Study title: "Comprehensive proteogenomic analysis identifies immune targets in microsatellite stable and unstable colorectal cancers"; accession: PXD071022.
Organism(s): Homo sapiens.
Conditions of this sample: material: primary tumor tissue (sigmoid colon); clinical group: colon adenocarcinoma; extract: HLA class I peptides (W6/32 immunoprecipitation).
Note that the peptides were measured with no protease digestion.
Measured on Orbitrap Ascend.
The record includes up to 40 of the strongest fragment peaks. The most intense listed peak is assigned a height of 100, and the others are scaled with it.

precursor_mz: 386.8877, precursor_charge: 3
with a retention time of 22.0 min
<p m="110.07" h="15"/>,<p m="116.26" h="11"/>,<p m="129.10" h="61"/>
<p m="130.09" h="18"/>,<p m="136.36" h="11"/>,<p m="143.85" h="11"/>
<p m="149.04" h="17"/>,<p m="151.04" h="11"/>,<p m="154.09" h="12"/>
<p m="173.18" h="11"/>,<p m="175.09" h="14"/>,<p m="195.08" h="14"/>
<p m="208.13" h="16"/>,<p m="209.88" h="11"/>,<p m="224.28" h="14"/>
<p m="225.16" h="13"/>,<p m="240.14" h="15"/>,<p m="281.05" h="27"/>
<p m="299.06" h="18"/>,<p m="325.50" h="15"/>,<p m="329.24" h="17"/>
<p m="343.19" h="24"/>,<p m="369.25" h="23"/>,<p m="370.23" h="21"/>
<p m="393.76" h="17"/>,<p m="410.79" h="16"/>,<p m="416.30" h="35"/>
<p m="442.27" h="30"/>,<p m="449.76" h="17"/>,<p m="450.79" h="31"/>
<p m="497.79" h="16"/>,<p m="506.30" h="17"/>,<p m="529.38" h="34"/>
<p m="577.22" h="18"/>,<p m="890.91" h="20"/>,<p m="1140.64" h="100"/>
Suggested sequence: EENEKLKRI, 99%
Precursor error: +0.7 ppm
Intensity explained: 23%
Bond coverage: 5 of 8
From protein: B-cell receptor-associated protein 29 (BCAP29, Q9UHQ4)
Residues: 153-161
Residues the ladder does not order: K7-I9
Peak annotations:
<p m="110.07" h="15"/> n/a,<p m="116.26" h="11"/> n/a,<p m="129.10" h="61"/> n/a
<p m="130.09" h="18"/> n/a,<p m="136.36" h="11"/> n/a,<p m="143.85" h="11"/> n/a
<p m="149.04" h="17"/> n/a,<p m="151.04" h="11"/> n/a,<p m="154.09" h="12"/> n/a
<p m="173.18" h="11"/> n/a,<p m="175.09" h="14"/> n/a,<p m="195.08" h="14"/> n/a
<p m="208.13" h="16"/> n/a,<p m="209.88" h="11"/> n/a,<p m="224.28" h="14"/> n/a
<p m="225.16" h="13"/> n/a,<p m="240.14" h="15"/> n/a,<p m="281.05" h="27"/> n/a
<p m="299.06" h="18"/> n/a,<p m="325.50" h="15"/> n/a,<p m="329.24" h="17"/> y(5)^2
<p m="343.19" h="24"/> n/a,<p m="369.25" h="23"/> n/a,<p m="370.23" h="21"/> n/a
<p m="393.76" h="17"/> y(6)^2,<p m="410.79" h="16"/> n/a,<p m="416.30" h="35"/> y(3)
<p m="442.27" h="30"/> y(7)-17^2,<p m="449.76" h="17"/> n/a,<p m="450.79" h="31"/> y(7)^2
<p m="497.79" h="16"/> n/a,<p m="506.30" h="17"/> y(8)-18^2,<p m="529.38" h="34"/> y(4)
<p m="577.22" h="18"/> n/a,<p m="890.91" h="20"/> n/a,<p m="1140.64" h="100"/> n/a